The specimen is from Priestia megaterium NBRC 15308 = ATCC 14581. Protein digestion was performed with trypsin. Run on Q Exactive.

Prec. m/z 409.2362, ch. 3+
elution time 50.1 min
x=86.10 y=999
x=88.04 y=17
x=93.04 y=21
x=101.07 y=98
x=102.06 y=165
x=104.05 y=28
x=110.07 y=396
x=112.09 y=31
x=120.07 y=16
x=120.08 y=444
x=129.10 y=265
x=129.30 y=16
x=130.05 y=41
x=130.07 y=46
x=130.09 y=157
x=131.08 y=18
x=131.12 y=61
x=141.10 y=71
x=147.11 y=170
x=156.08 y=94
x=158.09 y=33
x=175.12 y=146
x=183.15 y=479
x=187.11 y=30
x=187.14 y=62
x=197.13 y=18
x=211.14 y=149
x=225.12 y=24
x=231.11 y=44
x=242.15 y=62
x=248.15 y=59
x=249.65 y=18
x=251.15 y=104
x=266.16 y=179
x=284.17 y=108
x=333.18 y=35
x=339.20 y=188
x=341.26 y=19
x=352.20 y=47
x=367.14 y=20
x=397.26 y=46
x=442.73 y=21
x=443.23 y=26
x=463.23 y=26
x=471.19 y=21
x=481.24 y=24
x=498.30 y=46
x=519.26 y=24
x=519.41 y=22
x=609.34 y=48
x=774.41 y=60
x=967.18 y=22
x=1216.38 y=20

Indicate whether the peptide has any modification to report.
Nope.

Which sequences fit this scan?
LPLQFETLHK (0.99)

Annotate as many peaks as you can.
mz,ion
86.10,imm L/I
101.07,imm Q
102.06,imm E
110.07,imm H
120.08,imm F
129.10,y1-H2O
130.09,y1-NH3
147.11,y1
183.15,a2
211.14,b2
242.15,int LQ
249.65,y4++
251.15,int LH
266.16,y2-H2O
284.17,y2
339.20,int PLQ
352.20,int TLH
397.26,y3
442.73,y7-H2O++
443.23,y7-NH3++
481.24,int ETLH
498.30,y4
609.34,y5-H2O
774.41,y6